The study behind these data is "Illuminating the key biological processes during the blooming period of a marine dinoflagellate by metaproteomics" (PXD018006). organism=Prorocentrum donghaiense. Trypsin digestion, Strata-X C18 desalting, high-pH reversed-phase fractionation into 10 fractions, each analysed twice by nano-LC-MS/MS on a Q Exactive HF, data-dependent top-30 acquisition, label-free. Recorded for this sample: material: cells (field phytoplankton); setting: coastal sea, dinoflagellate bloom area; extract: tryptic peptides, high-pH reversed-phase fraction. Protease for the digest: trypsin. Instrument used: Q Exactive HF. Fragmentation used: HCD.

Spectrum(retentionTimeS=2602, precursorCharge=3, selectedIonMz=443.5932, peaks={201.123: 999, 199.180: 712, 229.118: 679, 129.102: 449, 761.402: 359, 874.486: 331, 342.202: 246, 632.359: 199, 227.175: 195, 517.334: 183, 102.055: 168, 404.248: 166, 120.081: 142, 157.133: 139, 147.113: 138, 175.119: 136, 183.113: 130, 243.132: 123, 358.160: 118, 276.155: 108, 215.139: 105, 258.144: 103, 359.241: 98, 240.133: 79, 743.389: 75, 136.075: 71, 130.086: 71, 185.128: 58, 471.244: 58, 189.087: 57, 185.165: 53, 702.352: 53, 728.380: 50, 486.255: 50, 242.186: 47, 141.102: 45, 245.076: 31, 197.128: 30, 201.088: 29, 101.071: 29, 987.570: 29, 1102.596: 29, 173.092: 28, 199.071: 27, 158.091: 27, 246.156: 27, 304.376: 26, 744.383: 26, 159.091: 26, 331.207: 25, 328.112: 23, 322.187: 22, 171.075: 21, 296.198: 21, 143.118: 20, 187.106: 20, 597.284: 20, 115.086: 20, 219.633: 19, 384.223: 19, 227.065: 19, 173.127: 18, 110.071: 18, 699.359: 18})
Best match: ILDLLEDLKEK
Conf.: toss-up
Other possibilities: ILDLLEDIKEK (toss-up)
The sequence fits with Ile and with Leu.
Peak assignments (top candidate):
  199.180 a2
  129.102 y1-H2O
  761.402 y6
  874.486 y7
  342.202 b3
  632.359 y5
  227.175 b2
  517.334 y4
  102.055 immonium E
  404.248 y3
  147.113 y1
  358.160 LED internal
  276.155 y2
  258.144 y2-H2O
  743.389 y6-H2O
  130.086 y1-NH3
  471.244 DLLE internal
  486.255 EDLK internal
  987.570 y8
  1102.596 y9